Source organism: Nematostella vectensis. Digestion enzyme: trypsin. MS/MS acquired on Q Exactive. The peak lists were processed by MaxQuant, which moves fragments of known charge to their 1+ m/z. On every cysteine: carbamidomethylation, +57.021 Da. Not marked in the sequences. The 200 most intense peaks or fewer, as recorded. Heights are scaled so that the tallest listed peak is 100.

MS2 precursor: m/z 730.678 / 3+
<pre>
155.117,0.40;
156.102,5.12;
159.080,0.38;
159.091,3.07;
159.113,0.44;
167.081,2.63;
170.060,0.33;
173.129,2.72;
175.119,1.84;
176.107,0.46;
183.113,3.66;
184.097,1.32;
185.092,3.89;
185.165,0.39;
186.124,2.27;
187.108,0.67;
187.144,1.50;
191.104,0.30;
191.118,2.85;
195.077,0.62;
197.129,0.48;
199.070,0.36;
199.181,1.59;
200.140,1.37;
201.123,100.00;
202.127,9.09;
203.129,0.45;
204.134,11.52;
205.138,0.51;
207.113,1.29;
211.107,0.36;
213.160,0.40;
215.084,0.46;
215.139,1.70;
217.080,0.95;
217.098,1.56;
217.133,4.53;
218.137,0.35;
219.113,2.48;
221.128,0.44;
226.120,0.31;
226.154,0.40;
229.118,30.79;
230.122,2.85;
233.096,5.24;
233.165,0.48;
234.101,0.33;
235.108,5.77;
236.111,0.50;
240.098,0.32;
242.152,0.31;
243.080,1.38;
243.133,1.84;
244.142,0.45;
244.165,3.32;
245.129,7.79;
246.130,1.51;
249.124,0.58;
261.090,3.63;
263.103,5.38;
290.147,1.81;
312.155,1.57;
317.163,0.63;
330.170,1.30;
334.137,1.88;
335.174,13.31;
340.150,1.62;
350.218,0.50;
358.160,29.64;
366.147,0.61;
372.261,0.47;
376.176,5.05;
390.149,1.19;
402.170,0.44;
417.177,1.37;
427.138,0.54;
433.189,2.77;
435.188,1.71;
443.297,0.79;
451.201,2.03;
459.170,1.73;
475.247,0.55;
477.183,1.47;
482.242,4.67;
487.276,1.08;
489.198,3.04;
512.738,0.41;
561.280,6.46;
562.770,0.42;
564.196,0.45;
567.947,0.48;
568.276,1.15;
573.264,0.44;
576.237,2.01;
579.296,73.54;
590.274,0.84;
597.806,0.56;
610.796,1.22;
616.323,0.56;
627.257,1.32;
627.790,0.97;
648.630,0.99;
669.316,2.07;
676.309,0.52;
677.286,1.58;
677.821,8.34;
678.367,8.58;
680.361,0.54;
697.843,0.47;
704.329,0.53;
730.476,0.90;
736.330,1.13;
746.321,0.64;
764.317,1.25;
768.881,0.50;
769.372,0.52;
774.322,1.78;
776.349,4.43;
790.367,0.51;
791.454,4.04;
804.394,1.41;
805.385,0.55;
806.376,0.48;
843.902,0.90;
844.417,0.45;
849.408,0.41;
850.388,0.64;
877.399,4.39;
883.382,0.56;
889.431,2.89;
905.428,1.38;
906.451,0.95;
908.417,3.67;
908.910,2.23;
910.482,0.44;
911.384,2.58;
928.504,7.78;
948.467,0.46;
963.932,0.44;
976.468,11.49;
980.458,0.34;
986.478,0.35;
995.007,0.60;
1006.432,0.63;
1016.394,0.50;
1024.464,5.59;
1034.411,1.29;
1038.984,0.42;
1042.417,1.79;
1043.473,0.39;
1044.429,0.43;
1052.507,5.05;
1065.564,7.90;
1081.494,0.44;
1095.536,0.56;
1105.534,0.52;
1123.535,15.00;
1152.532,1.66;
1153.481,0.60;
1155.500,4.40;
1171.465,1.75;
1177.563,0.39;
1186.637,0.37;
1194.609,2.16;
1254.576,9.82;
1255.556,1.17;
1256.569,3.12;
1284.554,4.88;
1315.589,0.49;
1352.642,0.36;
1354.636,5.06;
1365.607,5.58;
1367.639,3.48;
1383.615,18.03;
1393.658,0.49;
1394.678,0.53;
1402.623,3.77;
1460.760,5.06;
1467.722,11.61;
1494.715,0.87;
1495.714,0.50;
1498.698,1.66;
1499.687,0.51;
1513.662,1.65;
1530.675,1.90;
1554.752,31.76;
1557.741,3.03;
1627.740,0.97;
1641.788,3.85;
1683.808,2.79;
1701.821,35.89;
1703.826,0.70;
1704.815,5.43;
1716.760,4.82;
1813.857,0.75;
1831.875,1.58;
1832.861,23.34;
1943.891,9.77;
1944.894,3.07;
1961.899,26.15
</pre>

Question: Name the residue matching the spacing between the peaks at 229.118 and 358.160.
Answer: The difference is 129.042, which corresponds to glutamate (E), residue mass 129.043.

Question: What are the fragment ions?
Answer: int(LV-CO) 185.165, y2-H2O 186.124, y2-NH3 187.108, int(VP) 197.129, a2 201.123, a2 M+1 202.127, a2 M+2 203.129, y2 204.134, y2 M+1 205.138, int(FS-CO) 207.113, b2-H2O 211.107, int(LV) 213.160, int(IE-CO) 215.139, int(FS-H2O) 217.098, int(PF-CO) 217.133, int(PF-CO) M+1 218.137, b2 229.118, b2 M+1 230.122, int(EM-CO) 233.096, int(EM-CO) M+1 234.101, int(FS) 235.108, int(FS) M+1 236.111, int(EM-H2O) 243.080, int(IE) 243.133, int(PF) 245.129, int(PF) M+1 246.130, int(EM) 261.090, y3-H2O 317.163, y3 335.174, b3-H2O 340.150, int(HLV) 350.218, b3 358.160, int(MFS) 366.147, int(CEH) 427.138, int(PFMG) 433.189, y4 482.242, int(HHLV) 487.276, b4 489.198, int(CEHH) 564.196, y5 579.296, y10^2 597.806, y11^2 677.821, y6 678.367, y13-H2O^2 768.881, y13-NH3^2 769.372, y7 791.454, y15-NH3^2 908.417, y8 928.504, y9 1065.564, y10 1194.609, y11 1354.636, y12 1467.722, y13 1554.752, y14-H2O 1683.808, y14 1701.821, y15 1832.861, y16-H2O 1943.891, y16-H2O M+1 1944.894, y16 1961.899

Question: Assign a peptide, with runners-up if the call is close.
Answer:
  DIEMFSLCEHHLVPFMGK [99%]

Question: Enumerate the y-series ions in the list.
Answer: y2, y3, y4, y5, y6, y7, y8, y9, y10, y11, y12, y13, y14, y15 and y16.

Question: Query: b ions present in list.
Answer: b2, b3 and b4.